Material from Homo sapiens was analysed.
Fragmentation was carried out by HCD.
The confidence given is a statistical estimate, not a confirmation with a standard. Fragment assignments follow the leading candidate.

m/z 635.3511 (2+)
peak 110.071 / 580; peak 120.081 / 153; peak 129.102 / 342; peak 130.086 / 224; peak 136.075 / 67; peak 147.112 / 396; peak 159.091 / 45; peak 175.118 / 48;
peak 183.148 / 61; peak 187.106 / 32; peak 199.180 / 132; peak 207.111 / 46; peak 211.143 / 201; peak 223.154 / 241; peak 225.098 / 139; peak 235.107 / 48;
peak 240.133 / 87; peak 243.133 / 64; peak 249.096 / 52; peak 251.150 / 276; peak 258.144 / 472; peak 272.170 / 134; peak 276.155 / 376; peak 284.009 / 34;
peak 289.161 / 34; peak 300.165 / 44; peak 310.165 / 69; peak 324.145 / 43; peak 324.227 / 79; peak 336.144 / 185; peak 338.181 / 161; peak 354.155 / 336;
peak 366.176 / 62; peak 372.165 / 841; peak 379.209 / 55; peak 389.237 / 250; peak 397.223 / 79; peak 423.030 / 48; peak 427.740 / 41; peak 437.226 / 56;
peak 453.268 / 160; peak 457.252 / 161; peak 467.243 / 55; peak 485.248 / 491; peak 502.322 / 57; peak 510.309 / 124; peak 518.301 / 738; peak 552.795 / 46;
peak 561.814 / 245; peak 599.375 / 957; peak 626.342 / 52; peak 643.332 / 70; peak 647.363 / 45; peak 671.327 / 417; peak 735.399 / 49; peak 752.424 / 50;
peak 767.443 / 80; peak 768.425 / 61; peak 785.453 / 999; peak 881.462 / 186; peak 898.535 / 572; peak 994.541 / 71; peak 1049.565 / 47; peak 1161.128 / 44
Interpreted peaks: imm(H) = 110.071, imm(F) = 120.081, y1-H2O = 129.102, y1-NH3 = 130.086, y1 = 147.112, imm(W) = 159.091, int PL-CO = 183.148, a2 = 207.111, int PL = 211.143, int HL-CO = 223.154, int SH = 225.098, b2 = 235.107, int IE = 243.133, int HL = 251.150, y2-H2O = 258.144, y2 = 276.155, int PLI = 324.227, int SHL = 338.181, b3-H2O = 354.155, b3 = 372.165, y3 = 389.237, int LWP = 397.223, int HLW = 437.226, int PLIE = 453.268, a4 = 457.252, b4-H2O = 467.243, b4 = 485.248, y4 = 502.322, int LWPL = 510.309, y8^2 = 518.301, y9^2 = 561.814, y5 = 599.375, precursor-H2O^2 = 626.342, a5 = 643.332, b5 = 671.327, y6-H2O = 767.443, y6-NH3 = 768.425, y6 = 785.453, b7 = 881.462, y7 = 898.535, b8 = 994.541
Suggested sequence: FSHLWPLIEK (99%)
PTMs: none; Error: -3.2 ppm; Explained intensity: 88%; Taxon: Homo sapiens; Measured neutral mass: 1268.688 Da; Order taken from the database: none